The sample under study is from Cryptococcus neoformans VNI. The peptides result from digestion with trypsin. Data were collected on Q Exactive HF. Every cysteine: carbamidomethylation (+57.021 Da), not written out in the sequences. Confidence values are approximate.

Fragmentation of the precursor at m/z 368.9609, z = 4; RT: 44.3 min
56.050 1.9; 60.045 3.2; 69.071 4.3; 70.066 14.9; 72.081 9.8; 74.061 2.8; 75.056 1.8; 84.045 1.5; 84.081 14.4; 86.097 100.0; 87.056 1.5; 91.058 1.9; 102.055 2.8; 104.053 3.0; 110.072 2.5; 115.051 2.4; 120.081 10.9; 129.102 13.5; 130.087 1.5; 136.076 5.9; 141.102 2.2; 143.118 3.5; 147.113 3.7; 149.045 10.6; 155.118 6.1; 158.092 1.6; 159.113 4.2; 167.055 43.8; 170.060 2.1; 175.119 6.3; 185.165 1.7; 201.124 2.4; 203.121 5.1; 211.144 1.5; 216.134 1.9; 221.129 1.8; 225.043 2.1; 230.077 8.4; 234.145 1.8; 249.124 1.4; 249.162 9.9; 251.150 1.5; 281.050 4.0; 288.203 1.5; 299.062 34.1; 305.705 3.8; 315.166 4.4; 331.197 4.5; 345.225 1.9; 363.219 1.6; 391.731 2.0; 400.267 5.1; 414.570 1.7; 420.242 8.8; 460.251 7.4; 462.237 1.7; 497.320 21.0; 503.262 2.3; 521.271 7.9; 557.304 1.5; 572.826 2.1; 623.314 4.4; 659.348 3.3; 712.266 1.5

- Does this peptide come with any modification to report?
  No.

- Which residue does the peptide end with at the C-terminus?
  Arginine, i.e. R.

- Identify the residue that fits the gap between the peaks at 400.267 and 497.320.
  gap=97.053; residue=proline (P); residue mass=97.053

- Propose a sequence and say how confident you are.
  SKTFGIGGDLPPKR
Chance of being right: 99%

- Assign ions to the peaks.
  a1 at 60.045; P immonium at 70.066; T immonium at 74.061; K-NH3 immonium at 84.081; L/I immonium at 86.097; internal GG-CO at 87.056; internal GG at 115.051; F immonium at 120.081; y1-NH3 at 158.092; y1 at 175.119; internal LP at 211.144; b2 at 216.134; internal TF-CO at 221.129; internal GGD at 230.077; internal TF at 249.124; y4^2+ at 249.162; y5^2+ at 305.705; y6^2+ at 363.219; y7^2+ at 391.731; y3 at 400.267; y8^2+ at 420.242; y4 at 497.320; b5-H2O at 503.262; b5 at 521.271

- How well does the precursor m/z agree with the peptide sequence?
  -0.1 ppm, based on a calculated m/z of 368.9610.